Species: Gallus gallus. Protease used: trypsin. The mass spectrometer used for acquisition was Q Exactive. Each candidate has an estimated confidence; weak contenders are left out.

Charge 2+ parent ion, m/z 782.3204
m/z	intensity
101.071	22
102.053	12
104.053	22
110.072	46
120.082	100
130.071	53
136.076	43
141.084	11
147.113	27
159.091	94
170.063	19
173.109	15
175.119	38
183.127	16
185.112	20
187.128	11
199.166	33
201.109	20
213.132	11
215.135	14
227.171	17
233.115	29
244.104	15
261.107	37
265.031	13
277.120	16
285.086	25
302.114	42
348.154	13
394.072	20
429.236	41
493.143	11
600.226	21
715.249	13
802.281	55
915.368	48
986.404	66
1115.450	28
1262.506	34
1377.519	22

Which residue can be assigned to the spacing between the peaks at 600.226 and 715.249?
They sit 115.023 apart, and that matches aspartate (D) (residue mass 115.027).

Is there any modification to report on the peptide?
Yes: methylthio (MMTS) blocking on C10.

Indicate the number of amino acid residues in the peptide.
It has 12 residues.

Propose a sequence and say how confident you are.
WDFEALSDEC[+45.9877]FR
Estimated probability: 90%
Competing matches: n/a

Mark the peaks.
* 175.119 = y1
* 600.226 = y4
* 715.249 = y5
* 802.281 = y6
* 915.368 = y7
* 986.404 = y8
* 1115.450 = y9
* 1262.506 = y10
* 1377.519 = y11
* 302.114 = b2
* 277.120 = internal FE
* 348.154 = internal FEA
* 394.072 = internal DEC[+45.9877]
* 102.053 = imm(E)
* 120.082 = imm(F)
* 159.091 = imm(W)